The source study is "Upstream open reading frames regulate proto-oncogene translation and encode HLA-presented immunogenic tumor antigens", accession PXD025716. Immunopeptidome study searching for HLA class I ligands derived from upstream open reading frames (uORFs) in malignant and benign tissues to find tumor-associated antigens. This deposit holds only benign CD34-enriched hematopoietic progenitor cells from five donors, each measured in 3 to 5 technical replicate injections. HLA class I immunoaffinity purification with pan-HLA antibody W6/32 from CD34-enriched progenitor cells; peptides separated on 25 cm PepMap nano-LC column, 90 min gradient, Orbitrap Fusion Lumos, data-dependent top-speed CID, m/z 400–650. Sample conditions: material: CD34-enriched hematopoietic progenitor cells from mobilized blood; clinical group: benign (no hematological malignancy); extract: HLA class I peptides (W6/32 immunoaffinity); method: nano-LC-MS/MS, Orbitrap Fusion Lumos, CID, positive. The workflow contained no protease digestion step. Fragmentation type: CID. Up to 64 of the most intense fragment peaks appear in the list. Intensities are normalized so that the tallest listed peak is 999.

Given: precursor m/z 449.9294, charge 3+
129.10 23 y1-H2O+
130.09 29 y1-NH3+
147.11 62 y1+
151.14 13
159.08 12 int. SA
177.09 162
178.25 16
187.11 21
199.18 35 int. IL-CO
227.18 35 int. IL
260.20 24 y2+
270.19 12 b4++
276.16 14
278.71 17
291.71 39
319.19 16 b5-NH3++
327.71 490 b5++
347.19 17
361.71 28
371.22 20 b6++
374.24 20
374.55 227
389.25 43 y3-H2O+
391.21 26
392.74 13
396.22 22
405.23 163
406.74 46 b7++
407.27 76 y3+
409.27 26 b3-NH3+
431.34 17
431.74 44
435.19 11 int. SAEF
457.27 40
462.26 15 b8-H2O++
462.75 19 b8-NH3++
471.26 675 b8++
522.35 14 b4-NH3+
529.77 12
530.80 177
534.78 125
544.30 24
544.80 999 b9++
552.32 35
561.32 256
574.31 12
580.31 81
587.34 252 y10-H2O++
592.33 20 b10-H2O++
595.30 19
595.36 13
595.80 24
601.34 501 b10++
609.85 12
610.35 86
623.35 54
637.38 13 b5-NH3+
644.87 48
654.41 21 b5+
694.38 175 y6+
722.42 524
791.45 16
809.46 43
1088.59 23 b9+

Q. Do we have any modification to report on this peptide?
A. No.

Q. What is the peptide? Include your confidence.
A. RRILDSAEFIK
Posterior probability: 99%

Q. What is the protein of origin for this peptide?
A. General transcription factor II-I (GTF2I, P78347), residues 927 to 937.

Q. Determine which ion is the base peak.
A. The signal at m/z 544.80 corresponds to b9++, namely the first 9 residues (RRILDSAEF), charge 2+.